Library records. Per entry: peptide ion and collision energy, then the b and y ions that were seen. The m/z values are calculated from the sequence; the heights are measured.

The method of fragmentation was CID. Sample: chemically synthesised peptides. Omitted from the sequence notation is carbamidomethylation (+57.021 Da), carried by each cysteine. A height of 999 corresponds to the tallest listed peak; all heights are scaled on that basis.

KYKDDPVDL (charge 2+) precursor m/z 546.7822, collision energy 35
peak 247.1288 168 = y2
peak 268.1474 1 = b4^2
peak 292.1656 29 = b2
peak 325.6609 4 = b5^2
peak 346.1973 8 = y3
peak 374.1872 10 = b6^2
peak 401.2031 34 = y7^2
peak 420.2605 32 = b3
peak 423.7214 265 = b7^2
peak 443.2500 299 = y4
peak 481.2349 999 = b8^2
peak 535.2875 66 = b4
peak 558.2770 55 = y5
peak 650.3144 402 = b5
peak 673.3039 6 = y6
peak 747.3672 24 = b6
peak 801.3989 53 = y7
peak 846.4356 303 = b7
peak 961.4625 27 = b8
peak 964.4622 172 = y8

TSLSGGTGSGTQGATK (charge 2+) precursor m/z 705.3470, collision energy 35
peak 248.1605 145 = y2
peak 302.1711 35 = b3
peak 319.1976 32 = y3
peak 375.1931 3 = y8^2
peak 376.2191 218 = y4
peak 389.2031 153 = b4
peak 403.7038 2 = y9^2
peak 446.2245 51 = b5
peak 454.2276 16 = y10^2
peak 503.2460 65 = b6
peak 504.2776 114 = y5
peak 511.2491 37 = y12^2
peak 554.7651 246 = y13^2
peak 604.2937 169 = b7
peak 605.3253 162 = y6
peak 611.3071 942 = y14^2
peak 654.8231 75 = y15^2
peak 661.3151 55 = b8
peak 662.3468 537 = y7
peak 748.3472 77 = b9
peak 749.3788 347 = y8
peak 805.3687 27 = b10
peak 806.4003 999 = y9
peak 906.4163 35 = b11
peak 907.4479 447 = y10
peak 964.4694 468 = y11
peak 1021.4909 902 = y12
peak 1034.4749 84 = b12
peak 1091.4963 98 = b13
peak 1108.5229 802 = y13
peak 1162.5334 164 = b14
peak 1221.6069 57 = y14
peak 1263.5812 127 = b15
peak 1308.6390 2 = y15

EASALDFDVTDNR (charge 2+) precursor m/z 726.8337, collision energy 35
peak 288.1190 18 = b3
peak 289.1619 145 = y2
peak 359.1561 36 = b4
peak 360.1696 8 = y6^2
peak 404.1888 135 = y3
peak 472.2402 110 = b5
peak 491.2173 15 = y8^2
peak 505.2365 572 = y4
peak 547.7593 42 = y9^2
peak 583.2778 26 = y10^2
peak 587.2672 97 = b6
peak 604.3049 224 = y5
peak 626.7938 183 = y11^2
peak 662.3124 31 = y12^2
peak 719.3318 348 = y6
peak 734.3356 17 = b7
peak 849.3625 92 = b8
peak 866.4003 451 = y7
peak 948.4309 148 = b9
peak 981.4272 999 = y8
peak 1049.4786 55 = b10
peak 1094.5112 294 = y9
peak 1164.5055 64 = b11
peak 1165.5483 116 = y10
peak 1252.5804 61 = y11
peak 1278.5485 17 = b12
peak 1323.6176 4 = y12

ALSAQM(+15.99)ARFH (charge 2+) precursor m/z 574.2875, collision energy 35
peak 185.1284 50 = b2
peak 272.1605 33 = b3
peak 303.1452 151 = y2
peak 339.1630 25 = y5^2
peak 343.1976 29 = b4
peak 423.2185 18 = b8^2
peak 438.7109 162 = y7^2
peak 459.2463 171 = y3
peak 471.2562 61 = b5
peak 482.2269 999 = y8^2
peak 496.7527 387 = b9^2
peak 530.2834 396 = y4
peak 538.7689 276 = y9^2
peak 618.2916 40 = b6
peak 677.3188 209 = y5
peak 689.3287 52 = b7
peak 805.3774 255 = y6
peak 845.4298 276 = b8
peak 876.4145 69 = y7
peak 963.4465 159 = y8
peak 992.4982 521 = b9
peak 1076.5305 5 = y9

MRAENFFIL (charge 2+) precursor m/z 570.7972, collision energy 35
peak 245.1860 130 = y2
peak 288.1489 13 = b2
peak 359.1860 6 = b3
peak 375.1736 4 = b6^2
peak 392.2544 34 = y3
peak 448.7078 213 = b7^2
peak 488.2286 71 = b4
peak 505.2498 999 = b8^2
peak 505.2769 999 = y8^2
peak 539.3228 39 = y4
peak 602.2715 30 = b5
peak 653.3657 6 = y5
peak 749.3399 89 = b6
peak 782.4083 2 = y6
peak 853.4454 11 = y7
peak 896.4083 444 = b7
peak 1009.4924 140 = b8
peak 1009.5466 140 = y8

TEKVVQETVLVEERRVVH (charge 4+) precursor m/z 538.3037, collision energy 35
peak 156.0768 26 = y1
peak 170.7764 7 = y4^3
peak 222.8101 2 = y5^3
peak 231.0975 99 = b2
peak 255.1452 7 = y2
peak 265.8243 15 = y6^3
peak 279.1683 21 = b5^2
peak 333.7115 164 = y5^2
peak 341.8613 24 = y8^3
peak 343.1976 86 = b6^2
peak 354.2136 10 = y3
peak 359.1925 40 = b3
peak 379.5560 85 = y9^3
peak 398.2328 192 = y6^2
peak 407.7189 64 = b7^2
peak 412.5788 134 = y10^3
peak 446.2614 212 = y11^3
peak 458.2427 181 = b8^2
peak 458.2609 181 = b4
peak 462.7541 108 = y7^2
peak 489.2756 97 = y12^3
peak 507.7769 86 = b9^2
peak 510.3147 58 = y4
peak 512.2883 229 = y8^2
peak 531.9617 58 = y13^3
peak 547.6333 17 = b14^3
peak 557.3293 132 = b5
peak 564.3190 29 = b10^2
peak 568.8304 691 = y9^2
peak 618.3646 999 = y10^2
peak 640.7057 765 = y16^3
peak 665.7126 279 = b17^3
peak 668.8884 966 = y11^2
peak 683.7199 215 = y17^3
peak 685.3879 103 = b6
peak 733.4097 934 = y12^2
peak 742.8958 23 = b13^2
peak 795.4584 4 = y6
peak 797.4390 125 = y13^2
peak 814.4305 64 = b7
peak 820.9464 4 = b14^2
peak 846.9732 28 = y14^2
peak 896.5074 42 = y15^2
peak 915.4782 46 = b8
peak 924.5010 4 = y7
peak 948.5311 8 = b16^2
peak 960.5549 7 = y16^2
peak 1014.5466 17 = b9
peak 1127.6306 1 = b10
peak 1226.6991 1 = b11
peak 1355.7417 1 = b12
peak 1484.7843 1 = b13

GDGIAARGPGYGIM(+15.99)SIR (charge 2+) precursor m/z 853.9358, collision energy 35
peak 288.2030 2 = y2
peak 343.1612 1 = b4
peak 375.2350 9 = y3
peak 398.2090 1 = b9^2
peak 414.1983 7 = b5
peak 485.2354 7 = b6
peak 505.2604 3 = y9^2
peak 508.2514 14 = b11^2
peak 522.2704 3 = y4
peak 533.7711 3 = y10^2
peak 593.3042 2 = b13^2
peak 611.8217 4 = y11^2
peak 635.3545 1 = y5
peak 641.3365 47 = b7
peak 647.3403 12 = y12^2
peak 666.8219 4 = b14^2
peak 682.8588 6 = y13^2
peak 692.3760 8 = y6
peak 698.3580 16 = b8
peak 710.3379 9 = b15^2
peak 739.4008 7 = y14^2
peak 767.9116 999 = y15^2
peak 795.4108 11 = b9
peak 825.4250 140 = y16^2
peak 912.4608 4 = y8
peak 1009.5135 12 = y9
peak 1015.4955 18 = b11
peak 1066.5350 48 = y10
peak 1072.5171 2 = b12
peak 1185.6011 10 = b13
peak 1332.6365 9 = b14
peak 1419.6686 6 = b15
peak 1477.7944 3 = y14
peak 1532.7526 17 = b16
peak 1534.8159 2 = y15

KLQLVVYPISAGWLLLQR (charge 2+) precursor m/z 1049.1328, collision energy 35
peak 303.1775 1 = y2
peak 370.2449 15 = b3
peak 416.2616 17 = y3
peak 483.3289 28 = b4
peak 522.3035 3 = y9^2
peak 529.3456 20 = y4
peak 571.3526 1 = b10^2
peak 582.3973 119 = b5
peak 627.3719 4 = y11^2
peak 635.3819 5 = b12^2
peak 642.4297 21 = y5
peak 681.4658 182 = b6
peak 728.4216 10 = b13^2
peak 758.4377 6 = y13^2
peak 784.9636 2 = b14^2
peak 828.5090 31 = y6
peak 841.5056 4 = b15^2
peak 844.5291 348 = b7
peak 864.5140 3 = y15^2
peak 885.5305 76 = y7
peak 928.5433 7 = y16^2
peak 941.5818 17 = b8
peak 956.5676 51 = y8
peak 962.0770 4 = b17^2
peak 1043.5996 26 = y9
peak 1054.6659 6 = b9
peak 1141.6980 19 = b10
peak 1156.6837 34 = y10
peak 1212.7351 31 = b11
peak 1253.7365 999 = y11
peak 1269.7566 10 = b12
peak 1416.7998 607 = y12
peak 1455.8358 12 = b13
peak 1515.8682 441 = y13
peak 1568.9199 15 = b14
peak 1614.9366 112 = y14
peak 1682.0040 16 = b15
peak 1728.0206 43 = y15
peak 1795.0880 11 = b16
peak 1856.0792 8 = y16
peak 1923.1466 13 = b17
peak 1969.1633 3 = y17

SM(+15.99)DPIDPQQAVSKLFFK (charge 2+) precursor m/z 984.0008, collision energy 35
peak 294.1812 7 = y2
peak 350.1017 33 = b3
peak 441.2496 94 = y3
peak 447.1544 12 = b4
peak 470.2867 1 = y8^2
peak 534.3160 1 = y9^2
peak 554.3337 28 = y4
peak 560.2385 31 = b5
peak 598.3453 4 = y10^2
peak 646.8717 125 = y11^2
peak 675.2654 252 = b6
peak 682.4286 20 = y5
peak 704.3852 45 = y12^2
peak 707.3376 12 = b13^2
peak 769.4607 73 = y6
peak 809.4536 844 = y14^2
peak 837.4138 9 = b15^2
peak 866.9670 64 = y15^2
peak 868.5291 39 = y7
peak 900.3768 18 = b8
peak 910.9480 39 = b16^2
peak 939.5662 87 = y8
peak 940.4847 35 = y16^2
peak 1028.4353 21 = b9
peak 1067.6248 27 = y9
peak 1099.4724 17 = b10
peak 1195.6833 14 = y10
peak 1198.5409 37 = b11
peak 1285.5729 8 = b12
peak 1292.7361 999 = y11
peak 1407.7631 103 = y12
peak 1413.6678 11 = b13
peak 1520.8472 5 = y13
peak 1526.7520 30 = b14
peak 1617.8999 24 = y14
peak 1673.8203 42 = b15
peak 1732.9269 6 = y15
peak 1820.8888 4 = b16

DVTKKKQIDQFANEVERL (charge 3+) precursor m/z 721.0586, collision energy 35
peak 209.1264 11 = y3^2
peak 215.1026 28 = b2
peak 288.2030 120 = y2
peak 316.1503 66 = b3
peak 323.1819 16 = y5^2
peak 350.7213 18 = b6^2
peak 380.2034 22 = y6^2
peak 414.7505 67 = b7^2
peak 415.7220 60 = y7^2
peak 417.2456 162 = y3
peak 444.2453 34 = b4
peak 471.2926 181 = b8^2
peak 489.2562 53 = y8^2
peak 516.3140 361 = y4
peak 528.8060 808 = b9^2
peak 553.2855 79 = y9^2
peak 572.3402 246 = b5
peak 592.8353 371 = b10^2
peak 610.7990 68 = y10^2
peak 645.3566 410 = y5
peak 666.3695 638 = b11^2
peak 667.3409 253 = y11^2
peak 700.4352 211 = b6
peak 701.8881 858 = b12^2
peak 731.3702 26 = y12^2
peak 759.3995 999 = y6
peak 795.4177 324 = y13^2
peak 823.4308 337 = b14^2
peak 828.4938 70 = b7
peak 830.4366 938 = y7
peak 859.4652 438 = y14^2
peak 872.9650 165 = b15^2
peak 923.5127 280 = y15^2
peak 937.4863 272 = b16^2
peak 941.5778 107 = b8
peak 974.0366 204 = y16^2
peak 977.5051 484 = y8
peak 1015.5369 96 = b17^2
peak 1023.5707 68 = y17^2
peak 1056.6047 159 = b9
peak 1105.5636 451 = y9
peak 1184.6633 33 = b10
peak 1220.5906 119 = y10
peak 1331.7318 8 = b11
peak 1333.6747 31 = y11
peak 1402.7689 9 = b12
peak 1461.7333 9 = y12
peak 1589.8282 6 = y13

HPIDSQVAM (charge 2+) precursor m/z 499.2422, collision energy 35
peak 150.0583 94 = y1
peak 221.0954 160 = y2
peak 232.1186 1 = b4^2
peak 235.1190 8 = b2
peak 320.1638 26 = y3
peak 339.6639 7 = b6^2
peak 348.2030 15 = b3
peak 389.1981 258 = b7^2
peak 424.7167 999 = b8^2
peak 448.2224 7 = y4
peak 463.2299 22 = b4
peak 535.2545 6 = y5
peak 550.2620 5 = b5
peak 650.2814 5 = y6
peak 678.3206 62 = b6
peak 763.3655 4 = y7
peak 777.3890 412 = b7
peak 848.4261 443 = b8
peak 860.4182 1 = y8